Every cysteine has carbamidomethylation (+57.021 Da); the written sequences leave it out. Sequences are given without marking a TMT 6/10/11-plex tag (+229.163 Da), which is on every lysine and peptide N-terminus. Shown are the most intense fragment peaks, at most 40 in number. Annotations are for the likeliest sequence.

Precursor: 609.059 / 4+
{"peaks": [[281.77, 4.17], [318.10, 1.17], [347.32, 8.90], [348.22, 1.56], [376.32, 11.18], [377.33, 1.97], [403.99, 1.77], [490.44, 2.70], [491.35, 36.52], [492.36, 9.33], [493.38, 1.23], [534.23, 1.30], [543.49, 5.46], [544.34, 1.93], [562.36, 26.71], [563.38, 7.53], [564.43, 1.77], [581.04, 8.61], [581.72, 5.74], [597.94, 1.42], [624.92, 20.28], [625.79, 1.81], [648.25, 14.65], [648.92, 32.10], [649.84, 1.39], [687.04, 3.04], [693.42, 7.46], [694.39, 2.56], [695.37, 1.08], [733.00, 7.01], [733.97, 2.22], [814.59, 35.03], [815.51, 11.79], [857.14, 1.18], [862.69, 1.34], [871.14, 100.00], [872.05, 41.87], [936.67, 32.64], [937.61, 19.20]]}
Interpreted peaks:
376.32 y1 +K
491.35 y2 +D
562.36 y3 +A
281.77 y3++
693.42 y4 +M
347.32 y4++
733.00 b10++
814.59 b11++ +Y
871.14 b12++ +I
936.67 b13++ +M
377.33 y1 iso1
492.36 y2 iso1
563.38 y3 iso1
694.39 y4 iso1
Rank 1: LEYNYNSHN(deam)VYIMADK
Reliability: 65%
Not ruled out: LEYNYN(deam)SHNVYIMADK 10%; LEYN(deam)YNSHNVYIMADK 10%
Localization is not certain.
Protein: Green fluorescent protein (GFP, P42212)
Neutral mass: 2432.207 Da

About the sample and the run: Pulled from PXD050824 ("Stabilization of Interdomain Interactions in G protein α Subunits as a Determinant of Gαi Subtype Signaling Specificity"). Species: Homo sapiens. Digest: trypsin. Precursors were fragmented using CID; instrument: Orbitrap Fusion. Fragment masses are of low resolution, good to about 0.5 m/z.